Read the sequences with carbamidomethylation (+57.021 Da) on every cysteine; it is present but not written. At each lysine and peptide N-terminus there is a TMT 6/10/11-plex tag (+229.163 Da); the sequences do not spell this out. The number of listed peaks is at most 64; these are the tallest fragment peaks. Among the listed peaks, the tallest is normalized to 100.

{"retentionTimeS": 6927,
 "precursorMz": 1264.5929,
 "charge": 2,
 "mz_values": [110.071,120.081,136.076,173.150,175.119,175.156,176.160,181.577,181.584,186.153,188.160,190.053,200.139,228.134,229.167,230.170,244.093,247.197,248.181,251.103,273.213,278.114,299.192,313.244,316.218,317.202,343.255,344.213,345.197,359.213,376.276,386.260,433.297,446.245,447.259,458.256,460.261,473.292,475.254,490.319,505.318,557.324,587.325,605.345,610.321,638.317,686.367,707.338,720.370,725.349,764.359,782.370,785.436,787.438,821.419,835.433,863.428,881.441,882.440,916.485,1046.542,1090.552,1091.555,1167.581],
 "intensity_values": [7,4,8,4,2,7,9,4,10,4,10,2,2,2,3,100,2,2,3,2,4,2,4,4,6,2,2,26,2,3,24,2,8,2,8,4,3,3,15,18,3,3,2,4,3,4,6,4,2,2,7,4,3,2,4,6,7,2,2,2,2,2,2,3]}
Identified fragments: [(376.276, "y1"), (490.319, "y2"), (605.345, "y3"), (720.370, "y4"), (821.419, "y5"), (344.213, "b1"), (475.254, "b2"), (638.317, "b3"), (725.349, "b4"), (782.370, "b5"), (881.441, "b6"), (473.292, "y2-NH3"), (916.485, "y6-H2O"), (707.338, "b4-H2O"), (764.359, "b5-H2O"), (863.428, "b6-H2O"), (1090.552, "b8-H2O"), (316.218, "a1"), (447.259, "a2"), (610.321, "a3"), (136.076, "imm(Y)"), (230.170, "whole tag"), (882.440, "b6 M+1"), (1091.555, "b8-H2O M+1")]
Top hit: NMYSGVINY(ph)ENITDDNK [80%]; alternatively NMYSGVINYENIT(ph)DDNK [10%]
Positional isomers that this scan does not fully resolve.
Protein: Inner membrane complex protein 1f, putative (PF3D7_1351700, A0A5K1K988)
Taxon: Plasmodium falciparum
Measured neutral mass: 2527.171 Da

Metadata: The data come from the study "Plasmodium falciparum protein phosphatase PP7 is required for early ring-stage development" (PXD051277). The analysed material came from Plasmodium falciparum 3D7. Conditions of this sample: strain: 3D7 DiCre PP7-HA:loxP; material: schizonts (saponin-lysed parasite pellet); medium: RPMI 1640 with Albumax II in human erythrocytes; extract: SMOAC phosphopeptide enrichment, basic reversed-phase fractionation; tmt channels: vehicle (DMSO) vs rapamycin-induced PP7 disruption, 5 each; fraction: fraction 4. The peptides come from proteins digested with trypsin. Instrument: Orbitrap Eclipse (fragmentation by HCD).